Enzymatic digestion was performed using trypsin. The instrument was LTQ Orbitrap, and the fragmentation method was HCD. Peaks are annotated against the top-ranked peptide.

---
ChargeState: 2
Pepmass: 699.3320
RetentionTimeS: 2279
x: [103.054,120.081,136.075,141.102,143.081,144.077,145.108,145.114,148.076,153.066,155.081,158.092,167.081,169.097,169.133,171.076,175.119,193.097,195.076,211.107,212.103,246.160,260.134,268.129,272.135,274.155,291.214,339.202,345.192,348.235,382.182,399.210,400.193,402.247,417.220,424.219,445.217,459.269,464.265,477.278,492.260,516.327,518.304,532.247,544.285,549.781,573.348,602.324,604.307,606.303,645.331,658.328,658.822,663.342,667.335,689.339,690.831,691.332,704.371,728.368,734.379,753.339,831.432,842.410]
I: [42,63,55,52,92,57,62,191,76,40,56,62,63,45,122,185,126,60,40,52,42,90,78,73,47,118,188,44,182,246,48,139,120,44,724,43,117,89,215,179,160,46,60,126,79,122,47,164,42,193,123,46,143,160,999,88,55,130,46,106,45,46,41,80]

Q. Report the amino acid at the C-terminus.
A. R, arginine.

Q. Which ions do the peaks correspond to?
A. 175.119 (y1 +R), 417.220 (y3 +QN), 532.247 (y4 +D), 645.331 (y5 +I), 274.155 (b1 +(+144.10)-E), 345.192 (b2 +A), 492.260 (b3 +F), 606.303 (b4 +N), 753.339 (b5 +M(+15.99)), 158.092 (y1-NH3), 272.135 (y2-NH3), 399.210 (y3-H2O), 400.193 (y3-NH3), 728.368 (y6-CH4SO), 842.410 (y7-CH4SO), 689.339 (b5-CH4SO), 246.160 (a1), 464.265 (a3), 667.335 (precursor-CH4SO^2), 690.831 (precursor-NH3^2), 120.081 (immonium F)

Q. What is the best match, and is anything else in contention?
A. (+144.10)-EAFNM(+15.99)IDQNR [very high]

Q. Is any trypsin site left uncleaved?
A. No missed sites.

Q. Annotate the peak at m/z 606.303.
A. mz=606.303; ion=b4; description=the first 4 residues (EAFN), charge 1+

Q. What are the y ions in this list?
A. y1, y3, y4 and y5.